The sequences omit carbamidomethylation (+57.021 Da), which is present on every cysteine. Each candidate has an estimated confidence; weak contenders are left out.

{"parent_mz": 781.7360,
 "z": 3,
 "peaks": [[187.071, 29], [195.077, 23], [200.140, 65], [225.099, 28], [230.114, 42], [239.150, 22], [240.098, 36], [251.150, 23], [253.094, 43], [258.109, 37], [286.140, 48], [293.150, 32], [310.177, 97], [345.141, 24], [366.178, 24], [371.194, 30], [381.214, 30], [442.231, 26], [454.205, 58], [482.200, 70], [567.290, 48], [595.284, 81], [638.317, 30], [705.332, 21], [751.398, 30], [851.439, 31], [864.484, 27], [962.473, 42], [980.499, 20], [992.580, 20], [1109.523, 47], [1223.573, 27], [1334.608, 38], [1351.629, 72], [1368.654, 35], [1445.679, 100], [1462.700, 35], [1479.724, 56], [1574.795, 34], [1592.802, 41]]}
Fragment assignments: 310.18 y2 +KY, 381.21 y3 +A, 638.32 y5 +EQ, 751.40 y6 +I, 864.48 y7 +I, 992.58 y8 +K, 230.11 b2 +TQ, 345.14 b3 +D, 482.20 b4 +H, 595.28 b5 +L, 851.44 b7 +QK, 1109.52 b9 +EE, 1223.57 b10 +N, 1351.63 b11 +Q, 1479.72 b12 +K, 1592.80 b13 +I, 293.15 y2-NH3, 705.33 b6-H2O, 962.47 b8-H2O, 1334.61 b11-NH3, 1462.70 b12-NH3, 1574.80 b13-H2O, 454.21 a4, 567.29 a5, 200.14 int AK, 225.10 int DH-CO, 240.10 int EQ-H2O, 251.15 int HL, 253.09 int DH, 258.11 int EQ, 366.18 int DHL, 371.19 int IEQ, 442.23 int IEQA
Likeliest peptide: TQDHLQKEENQKIIEQAKY [99%]
Modified residues: none
Calculated mass: 2342.1866 Da
Mass error: -0.2 ppm
Share of listed intensity explained: 83%
Bonds covered: 13 of 18
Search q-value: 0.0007
From protein: Adenosine kinase (adk-1, Q93934)
Position in protein: 144-162
Neutral mass: 2342.186 Da
Stretches of unproven order: T1-Q2, Q6-K7, E15-Q16, K18-Y19

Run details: Material from Caenorhabditis elegans was analysed. The protein sample was treated with chymotrypsin for digestion.